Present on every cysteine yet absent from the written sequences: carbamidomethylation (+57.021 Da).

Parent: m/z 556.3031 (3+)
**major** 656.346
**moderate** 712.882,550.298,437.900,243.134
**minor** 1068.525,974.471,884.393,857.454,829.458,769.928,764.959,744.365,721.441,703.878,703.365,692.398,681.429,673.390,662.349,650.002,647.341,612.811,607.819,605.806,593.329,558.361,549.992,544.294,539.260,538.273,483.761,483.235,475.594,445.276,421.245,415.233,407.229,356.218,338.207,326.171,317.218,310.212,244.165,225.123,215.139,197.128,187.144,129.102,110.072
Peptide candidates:
1. ELLPTFHHVSVYPK (confidence 99%)
Mods: none
Calculated mass: 1665.8879 Da
Precursor mass error: -0.2 ppm
Share of listed intensity explained: 82%
Cleavages seen: 9 of 13
Measured neutral mass: 1665.887 Da
Residues whose order the peaks leave open: E1-L2, T5-F6, S10-V11, P13-K14
Ions assigned: [(244.165, "y2+"), (407.229, "y3+"), (593.329, "y5+"), (692.398, "y6+"), (829.458, "y7+"), (415.233, "y7++"), (483.761, "y8++"), (607.819, "y10++"), (656.346, "y11++"), (437.900, "y11+++"), (712.882, "y12++"), (475.594, "y12+++"), (243.134, "b2+"), (356.218, "b3+"), (129.102, "y1-H2O+"), (647.341, "y11-H2O++"), (703.878, "y12-H2O++"), (225.123, "b2-H2O+"), (338.207, "b3-H2O+"), (703.365, "b12-H2O++"), (215.139, "a2+"), (550.298, "precursor-H2O+++"), (483.235, "internal PTFH"), (110.072, "immonium H")]

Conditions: Experimental condition: run type: standard. Fragmentation method: HCD. These are synthetic peptides, not a digest.